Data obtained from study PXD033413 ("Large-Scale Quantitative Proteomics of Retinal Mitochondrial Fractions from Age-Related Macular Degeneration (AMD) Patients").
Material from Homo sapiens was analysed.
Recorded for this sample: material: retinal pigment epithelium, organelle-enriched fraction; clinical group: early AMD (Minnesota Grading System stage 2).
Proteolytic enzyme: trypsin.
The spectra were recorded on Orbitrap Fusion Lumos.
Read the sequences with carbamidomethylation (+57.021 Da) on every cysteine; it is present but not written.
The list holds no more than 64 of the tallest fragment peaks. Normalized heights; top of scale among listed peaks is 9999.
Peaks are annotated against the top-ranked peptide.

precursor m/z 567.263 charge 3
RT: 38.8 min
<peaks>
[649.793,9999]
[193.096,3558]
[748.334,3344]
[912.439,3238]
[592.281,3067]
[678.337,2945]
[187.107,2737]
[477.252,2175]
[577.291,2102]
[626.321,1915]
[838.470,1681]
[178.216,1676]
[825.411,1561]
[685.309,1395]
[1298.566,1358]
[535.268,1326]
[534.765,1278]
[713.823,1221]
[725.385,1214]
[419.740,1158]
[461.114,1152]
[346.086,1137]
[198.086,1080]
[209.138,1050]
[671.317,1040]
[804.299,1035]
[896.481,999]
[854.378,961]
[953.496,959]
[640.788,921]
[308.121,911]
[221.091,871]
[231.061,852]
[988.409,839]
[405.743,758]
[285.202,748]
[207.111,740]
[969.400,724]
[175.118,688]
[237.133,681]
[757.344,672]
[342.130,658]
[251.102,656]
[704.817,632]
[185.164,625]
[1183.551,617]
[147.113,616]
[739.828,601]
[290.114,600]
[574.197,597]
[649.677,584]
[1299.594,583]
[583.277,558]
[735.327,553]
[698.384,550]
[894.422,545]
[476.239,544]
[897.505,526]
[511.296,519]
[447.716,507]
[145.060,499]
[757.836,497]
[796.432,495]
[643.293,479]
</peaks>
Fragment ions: [(187.107, "y2 +AP"), (285.202, "b2 +RK"), (511.296, "b4 +PE"), (626.321, "b5 +D"), (725.385, "b6 +V"), (838.470, "b7 +L"), (419.740, "b7++"), (953.496, "b8 +D"), (477.252, "b8++"), (534.765, "b9++ +D"), (1183.551, "b10 +D"), (592.281, "b10++"), (1298.566, "b11 +D"), (649.793, "b11++"), (685.309, "b12++ +A"), (713.823, "b13++ +G"), (757.344, "b14++ +S"), (583.277, "b10-H2O++"), (640.788, "b11-H2O++"), (704.817, "b13-H2O++"), (748.334, "b14-H2O++"), (145.060, "int(GS)"), (231.061, "int(DD)"), (342.130, "int(PED)"), (346.086, "int(DDD)"), (461.114, "int(DDDD)"), (535.268, "b9++ M+1")]
Assignment: RKPEDVLDDDDAGSAP
Estimated probability: 0.99
Modified residues: none
Backbone bonds with an ion: 12 of 15
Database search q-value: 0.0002
Protein's organism: Homo sapiens
Order not shown by the fragments: R1-K2, P3-E4, A15-P16